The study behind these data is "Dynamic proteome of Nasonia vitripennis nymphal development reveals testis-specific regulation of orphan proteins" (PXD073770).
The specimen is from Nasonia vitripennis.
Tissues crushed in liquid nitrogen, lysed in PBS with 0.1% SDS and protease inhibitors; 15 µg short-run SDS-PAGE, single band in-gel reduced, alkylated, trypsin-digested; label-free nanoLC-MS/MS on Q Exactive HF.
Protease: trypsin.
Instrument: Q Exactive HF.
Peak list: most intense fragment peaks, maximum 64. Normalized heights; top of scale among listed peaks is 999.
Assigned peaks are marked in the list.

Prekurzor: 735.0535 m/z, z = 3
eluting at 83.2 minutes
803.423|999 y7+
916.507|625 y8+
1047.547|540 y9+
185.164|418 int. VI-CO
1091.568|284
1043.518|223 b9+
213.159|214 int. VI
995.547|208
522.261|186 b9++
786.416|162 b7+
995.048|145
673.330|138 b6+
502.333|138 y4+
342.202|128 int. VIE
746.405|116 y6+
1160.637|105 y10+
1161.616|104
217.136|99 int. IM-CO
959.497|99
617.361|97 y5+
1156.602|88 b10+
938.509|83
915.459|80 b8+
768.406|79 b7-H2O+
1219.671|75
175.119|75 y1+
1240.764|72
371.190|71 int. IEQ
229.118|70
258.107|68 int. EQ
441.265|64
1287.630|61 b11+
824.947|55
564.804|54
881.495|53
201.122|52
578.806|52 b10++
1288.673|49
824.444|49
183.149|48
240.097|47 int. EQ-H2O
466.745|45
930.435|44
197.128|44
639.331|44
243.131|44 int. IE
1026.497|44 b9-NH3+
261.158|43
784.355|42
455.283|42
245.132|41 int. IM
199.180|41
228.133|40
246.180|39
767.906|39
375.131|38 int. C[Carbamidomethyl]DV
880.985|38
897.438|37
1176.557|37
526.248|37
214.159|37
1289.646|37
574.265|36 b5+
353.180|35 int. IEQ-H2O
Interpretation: LGKC[Carbamidomethyl]DVIEQIMIGEDTILR
Probability correct: 99%
Chemical formula: C94H163N25O31S2
Precursor mass error: -0.1 ppm
Matched intensity: 69%
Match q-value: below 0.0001
Source protein: T-complex protein 1 subunit beta (A0A7M7LNN9)
Organism: Nasonia vitripennis
Precursor neutral mass: 2202.139 Da
Residues whose order the peaks leave open: L1-D5, T16-L18